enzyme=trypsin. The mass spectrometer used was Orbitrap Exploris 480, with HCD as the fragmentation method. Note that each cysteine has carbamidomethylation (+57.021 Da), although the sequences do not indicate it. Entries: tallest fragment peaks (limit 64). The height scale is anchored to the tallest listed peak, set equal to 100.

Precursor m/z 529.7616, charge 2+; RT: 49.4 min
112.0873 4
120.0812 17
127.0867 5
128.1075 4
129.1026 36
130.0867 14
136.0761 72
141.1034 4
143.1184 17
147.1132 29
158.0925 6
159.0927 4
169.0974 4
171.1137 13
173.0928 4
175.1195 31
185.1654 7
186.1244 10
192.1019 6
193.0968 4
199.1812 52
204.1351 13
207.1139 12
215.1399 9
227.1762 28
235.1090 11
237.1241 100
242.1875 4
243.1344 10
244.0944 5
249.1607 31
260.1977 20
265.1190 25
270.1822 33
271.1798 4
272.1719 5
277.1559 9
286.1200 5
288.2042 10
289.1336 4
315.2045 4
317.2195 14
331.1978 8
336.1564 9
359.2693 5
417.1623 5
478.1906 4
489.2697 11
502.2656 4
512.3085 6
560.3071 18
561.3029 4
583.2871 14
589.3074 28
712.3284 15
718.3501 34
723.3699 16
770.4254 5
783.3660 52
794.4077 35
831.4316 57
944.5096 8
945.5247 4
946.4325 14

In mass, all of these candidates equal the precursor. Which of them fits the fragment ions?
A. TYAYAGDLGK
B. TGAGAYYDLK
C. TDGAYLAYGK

Best fit: A
Matched b and y fragment ions: 9 for A, 2 for B and 2 for C.

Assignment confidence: high, 99%
Annotated peaks: 147.11 y1, 204.14 y2, 317.22 y3, 489.27 y5, 560.31 y6, 723.37 y7, 794.41 y8, 265.12 b2, 336.16 b3, 129.10 y1-H2O, 130.09 y1-NH3, 186.12 y2-H2O, 237.12 a2, 244.09 internal-AGD, 136.08 immonium Y